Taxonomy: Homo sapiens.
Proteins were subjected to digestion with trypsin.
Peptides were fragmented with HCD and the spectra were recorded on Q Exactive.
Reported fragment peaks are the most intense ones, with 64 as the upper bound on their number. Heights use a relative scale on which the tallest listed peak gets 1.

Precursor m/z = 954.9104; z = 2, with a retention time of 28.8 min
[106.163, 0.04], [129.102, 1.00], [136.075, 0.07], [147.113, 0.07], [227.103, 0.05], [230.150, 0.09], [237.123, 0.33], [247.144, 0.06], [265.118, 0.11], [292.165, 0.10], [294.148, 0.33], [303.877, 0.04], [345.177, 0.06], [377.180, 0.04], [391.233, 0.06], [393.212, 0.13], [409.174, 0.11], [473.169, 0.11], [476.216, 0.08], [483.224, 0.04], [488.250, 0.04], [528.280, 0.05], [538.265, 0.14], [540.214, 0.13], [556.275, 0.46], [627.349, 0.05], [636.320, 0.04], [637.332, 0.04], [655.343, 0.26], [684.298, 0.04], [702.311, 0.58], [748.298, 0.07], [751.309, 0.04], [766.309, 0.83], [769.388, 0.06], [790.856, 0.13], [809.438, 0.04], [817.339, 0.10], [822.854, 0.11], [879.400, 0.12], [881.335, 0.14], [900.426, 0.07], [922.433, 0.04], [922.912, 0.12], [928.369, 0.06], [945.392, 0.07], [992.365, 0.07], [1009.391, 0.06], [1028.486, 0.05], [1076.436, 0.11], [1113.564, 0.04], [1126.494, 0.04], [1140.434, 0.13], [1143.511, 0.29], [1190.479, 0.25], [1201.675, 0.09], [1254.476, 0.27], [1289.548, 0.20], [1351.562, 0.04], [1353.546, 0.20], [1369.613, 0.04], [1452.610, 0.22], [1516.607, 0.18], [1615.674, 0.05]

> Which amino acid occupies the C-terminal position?
Lysine [K].

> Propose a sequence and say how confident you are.
TYKYVNMQDPEMDM(+15.99)K, 99%

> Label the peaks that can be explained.
129.102 -> y1-H2O; 766.309 -> y6; 702.311 -> y6-CH4SO; 556.275 -> b4; 237.123 -> a2; 294.148 -> y2; 1143.511 -> b9; 1254.476 -> y10; 655.343 -> b5; 1190.479 -> y10-CH4SO; 1452.610 -> y12-CH4SO; 1289.548 -> y11-CH4SO; 1353.546 -> y11; 1516.607 -> y12; 881.335 -> y7; 538.265 -> b4-H2O; 1140.434 -> y9; 393.212 -> b3; 790.856 -> y13-CH4SO 2+; 540.214 -> y4; 922.912 -> parent-CH4SO 2+; 265.118 -> b2; 473.169 -> internal-DPEM; 409.174 -> y3; 1076.436 -> y9-CH4SO; 822.854 -> y13 2+; 292.165 -> internal-YK; 817.339 -> y7-CH4SO; 230.150 -> y2-CH4SO; 476.216 -> y4-CH4SO; 900.426 -> b7; 748.298 -> y6-H2O; 992.365 -> y8-NH3; 136.075 -> Y immonium; 147.113 -> y1; 945.392 -> y8-CH4SO; 345.177 -> y3-CH4SO; 769.388 -> b6; 1009.391 -> y8; 391.233 -> internal-KYV; 1615.674 -> b13; 1028.486 -> b8; 528.280 -> a4; 227.103 -> internal-PE; 627.349 -> a5; 1126.494 -> b9-NH3; 637.332 -> b5-H2O; 377.180 -> internal-YVN; 1369.613 -> b11

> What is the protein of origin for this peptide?
NADH dehydrogenase [ubiquinone] iron-sulfur protein 8, mitochondrial (NDUFS8, O00217), residues 35 to 49.

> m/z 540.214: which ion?
The peak at m/z 540.214 is the ion y4, which here means the last 4 residues (MDMK), charge 1+.